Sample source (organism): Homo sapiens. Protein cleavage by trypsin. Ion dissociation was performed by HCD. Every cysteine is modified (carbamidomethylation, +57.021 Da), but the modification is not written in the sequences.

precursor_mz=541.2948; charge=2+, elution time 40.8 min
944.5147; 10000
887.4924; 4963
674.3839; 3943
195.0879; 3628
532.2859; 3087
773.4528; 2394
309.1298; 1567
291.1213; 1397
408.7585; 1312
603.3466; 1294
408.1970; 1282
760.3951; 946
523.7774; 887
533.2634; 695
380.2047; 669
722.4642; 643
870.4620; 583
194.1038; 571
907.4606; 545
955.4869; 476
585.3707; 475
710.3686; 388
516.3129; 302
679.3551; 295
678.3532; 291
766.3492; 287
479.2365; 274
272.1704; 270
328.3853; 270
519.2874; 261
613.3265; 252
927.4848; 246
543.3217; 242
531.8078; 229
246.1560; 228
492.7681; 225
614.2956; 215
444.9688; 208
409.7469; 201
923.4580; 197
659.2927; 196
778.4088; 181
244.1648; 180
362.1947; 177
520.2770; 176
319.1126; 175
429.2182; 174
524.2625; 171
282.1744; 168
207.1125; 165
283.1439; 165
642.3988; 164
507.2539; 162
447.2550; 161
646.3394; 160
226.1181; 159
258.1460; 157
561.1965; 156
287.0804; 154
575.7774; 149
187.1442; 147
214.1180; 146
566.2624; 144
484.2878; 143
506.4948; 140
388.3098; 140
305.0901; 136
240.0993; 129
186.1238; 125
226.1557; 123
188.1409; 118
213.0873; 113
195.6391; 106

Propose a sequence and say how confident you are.
HGNVASLVQ(deam)R
Match probability: 99%

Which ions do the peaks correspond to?
186.1238 [int NV-CO] | 195.0879 [b2+] | 214.1180 [int NV] | 258.1460 [int VAS] | 291.1213 [b3-H2O+] | 309.1298 [b3+] | 380.2047 [a4+] | 408.1970 [b4+] | 479.2365 [b5+] | 516.3129 [y4+] | 532.2859 [precursor-H2O++] | 566.2624 [b6+] | 603.3466 [y5+] | 674.3839 [y6+] | 679.3551 [b7+] | 760.3951 [b8-H2O+] | 773.4528 [y7+] | 778.4088 [b8+] | 870.4620 [y8-NH3+] | 887.4924 [y8+] | 907.4606 [b9+] | 927.4848 [y9-NH3+] | 944.5147 [y9+]

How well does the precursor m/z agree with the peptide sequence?
We calculate m/z 541.2911, so the error is +6.9 ppm.

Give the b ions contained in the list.
b2, b3, b4, b5, b6, b7, b8 and b9.

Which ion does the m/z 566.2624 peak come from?
Peak at m/z 566.2624, assigned b6+: the first 6 residues (HGNVAS), charge 1+.